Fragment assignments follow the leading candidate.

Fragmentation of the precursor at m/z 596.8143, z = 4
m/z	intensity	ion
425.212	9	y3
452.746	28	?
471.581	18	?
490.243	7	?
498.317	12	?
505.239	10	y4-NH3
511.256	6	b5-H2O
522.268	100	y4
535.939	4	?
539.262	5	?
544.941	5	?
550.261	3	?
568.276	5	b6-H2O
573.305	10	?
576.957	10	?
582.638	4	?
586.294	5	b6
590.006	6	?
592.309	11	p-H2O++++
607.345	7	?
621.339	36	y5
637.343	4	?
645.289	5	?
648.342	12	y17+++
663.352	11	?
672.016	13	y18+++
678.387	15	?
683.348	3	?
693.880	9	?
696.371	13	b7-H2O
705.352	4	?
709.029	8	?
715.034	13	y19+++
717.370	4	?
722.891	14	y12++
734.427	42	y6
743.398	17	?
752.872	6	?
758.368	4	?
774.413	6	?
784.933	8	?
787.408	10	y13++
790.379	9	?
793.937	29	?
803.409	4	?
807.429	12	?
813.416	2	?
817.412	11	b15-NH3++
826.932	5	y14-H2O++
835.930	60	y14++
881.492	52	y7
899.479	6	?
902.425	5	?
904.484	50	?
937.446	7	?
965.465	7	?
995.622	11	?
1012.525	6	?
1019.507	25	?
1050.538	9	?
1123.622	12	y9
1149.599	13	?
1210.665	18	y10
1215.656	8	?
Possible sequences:
1. QLEASGKPESFSGK[Carbamidomethyl]FLVPSYR [70%]

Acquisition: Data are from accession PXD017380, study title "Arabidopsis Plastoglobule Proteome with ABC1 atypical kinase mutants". The sample was sourced from Arabidopsis thaliana. The sample: strain: Col-0; time: 2.5 weeks growth; medium: soil, 16 hour photoperiod. For digestion, trypsin was used. Instrument | Q Exactive.